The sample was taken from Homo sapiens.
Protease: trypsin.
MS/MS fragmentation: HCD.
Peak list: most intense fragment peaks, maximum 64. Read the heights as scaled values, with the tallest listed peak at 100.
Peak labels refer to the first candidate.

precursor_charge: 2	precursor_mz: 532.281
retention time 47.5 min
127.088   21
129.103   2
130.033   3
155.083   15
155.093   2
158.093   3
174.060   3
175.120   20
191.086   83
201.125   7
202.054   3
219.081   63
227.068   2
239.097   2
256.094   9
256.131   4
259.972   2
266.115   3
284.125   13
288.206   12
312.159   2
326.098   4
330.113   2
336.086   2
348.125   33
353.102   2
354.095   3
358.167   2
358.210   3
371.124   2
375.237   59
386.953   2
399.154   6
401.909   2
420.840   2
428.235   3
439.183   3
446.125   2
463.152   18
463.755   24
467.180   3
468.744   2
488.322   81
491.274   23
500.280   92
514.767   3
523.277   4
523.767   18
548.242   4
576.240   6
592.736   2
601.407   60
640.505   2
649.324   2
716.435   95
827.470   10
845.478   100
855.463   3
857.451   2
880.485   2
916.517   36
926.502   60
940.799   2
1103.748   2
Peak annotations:
m/z 845.478: y7
m/z 716.435: y6
m/z 500.280: parent-CH4SO(2+)
m/z 191.086: a2
m/z 488.322: y4
m/z 219.081: b2
m/z 601.407: y5
m/z 375.237: y3
m/z 916.517: y8
m/z 348.125: b3
m/z 175.120: y1
m/z 463.152: b4
m/z 523.767: parent-NH3(2+)
m/z 155.083: b2-CH4SO
m/z 284.125: b3-CH4SO
m/z 288.206: y2
m/z 827.470: y7-H2O
m/z 201.125: int. LS
m/z 576.240: b5
m/z 399.154: b4-CH4SO
m/z 523.277: parent-H2O(2+)
m/z 548.242: a5
m/z 358.210: y3-NH3
m/z 158.093: y1-NH3
m/z 330.113: b3-H2O
Proposed sequence: M(ox)AEDILSLR (high, 99%)
Formula: C44H78N12O16S
Calculated monoisotopic mass: 1062.5379 Da
Share of listed intensity explained: 80%
From protein: Coiled-coil domain-containing protein 33 (CCDC33, Q8N5R6)
Position in protein: 645-653
Order not shown by the fragments: none